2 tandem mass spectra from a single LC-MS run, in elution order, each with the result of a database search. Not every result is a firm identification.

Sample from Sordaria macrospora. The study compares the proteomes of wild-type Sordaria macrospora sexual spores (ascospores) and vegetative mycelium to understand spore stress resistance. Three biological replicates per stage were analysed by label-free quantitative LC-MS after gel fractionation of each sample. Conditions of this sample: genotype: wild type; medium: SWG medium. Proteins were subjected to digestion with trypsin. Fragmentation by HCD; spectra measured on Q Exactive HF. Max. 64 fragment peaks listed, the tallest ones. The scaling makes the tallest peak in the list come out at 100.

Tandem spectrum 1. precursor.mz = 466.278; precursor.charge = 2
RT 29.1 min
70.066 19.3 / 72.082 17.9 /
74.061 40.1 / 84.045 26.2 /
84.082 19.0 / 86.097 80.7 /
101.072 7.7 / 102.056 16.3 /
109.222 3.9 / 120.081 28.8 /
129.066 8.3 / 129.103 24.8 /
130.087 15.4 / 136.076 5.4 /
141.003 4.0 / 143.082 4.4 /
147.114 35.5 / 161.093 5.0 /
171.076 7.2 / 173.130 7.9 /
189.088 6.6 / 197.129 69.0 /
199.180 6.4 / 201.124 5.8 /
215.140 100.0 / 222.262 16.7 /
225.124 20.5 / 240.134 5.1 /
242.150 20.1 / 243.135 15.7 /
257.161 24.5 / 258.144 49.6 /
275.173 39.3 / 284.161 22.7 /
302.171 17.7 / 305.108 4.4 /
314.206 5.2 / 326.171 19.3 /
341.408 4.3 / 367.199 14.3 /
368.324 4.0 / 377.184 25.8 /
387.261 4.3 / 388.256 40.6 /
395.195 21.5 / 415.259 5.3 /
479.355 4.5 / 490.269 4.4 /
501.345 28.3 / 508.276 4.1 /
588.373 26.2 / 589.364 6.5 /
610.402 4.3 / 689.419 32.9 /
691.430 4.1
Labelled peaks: 74.06 (imm(T)), 84.05 (imm(E-H2O)), 84.08 (imm(K-NH3)), 86.10 (imm(L/I)), 101.07 (imm(Q)), 102.06 (a(1)), 129.10 (y(1)-H2O), 130.09 (y(1)-NH3), 147.11 (y(1)), 161.09 (int TS-CO), 171.08 (int TS-H2O), 173.13 (int SL-CO), 189.09 (int TS), 201.12 (int SL), 215.14 (a(2)), 225.12 (b(2)-H2O), 242.15 (int IQ), 243.14 (b(2)), 257.16 (y(2)-H2O), 258.14 (y(2)-NH3), 275.17 (y(2)), 284.16 (int LTS-H2O), 302.17 (int LTS), 314.21 (int SLI), 326.17 (b(3)-H2O), 388.26 (y(3)), 415.26 (int LTSL), 501.35 (y(4)), 588.37 (y(5)), 689.42 (y(6))
Sequences that fit:
* ELTSLIQK (prob. 0.95)
Chemical formula: C41H74N10O14
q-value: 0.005
Neutral mass: 930.541 Da
Order not fixed by the main ion series: E1-L2

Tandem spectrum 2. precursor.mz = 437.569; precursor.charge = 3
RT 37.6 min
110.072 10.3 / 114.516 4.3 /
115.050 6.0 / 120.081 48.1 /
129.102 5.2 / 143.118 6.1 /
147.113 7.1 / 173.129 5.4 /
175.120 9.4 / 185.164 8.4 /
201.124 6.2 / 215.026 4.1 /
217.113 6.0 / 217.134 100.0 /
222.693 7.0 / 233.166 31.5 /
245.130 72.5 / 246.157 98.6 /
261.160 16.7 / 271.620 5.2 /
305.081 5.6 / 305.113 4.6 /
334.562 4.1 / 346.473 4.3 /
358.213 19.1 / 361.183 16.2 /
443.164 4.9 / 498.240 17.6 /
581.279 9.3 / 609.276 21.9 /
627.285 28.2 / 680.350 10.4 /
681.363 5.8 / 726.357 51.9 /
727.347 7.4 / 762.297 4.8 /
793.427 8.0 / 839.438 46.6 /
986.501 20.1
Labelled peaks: no ion series assigned
Sequences that fit: unidentified
Neutral mass: 1309.685 Da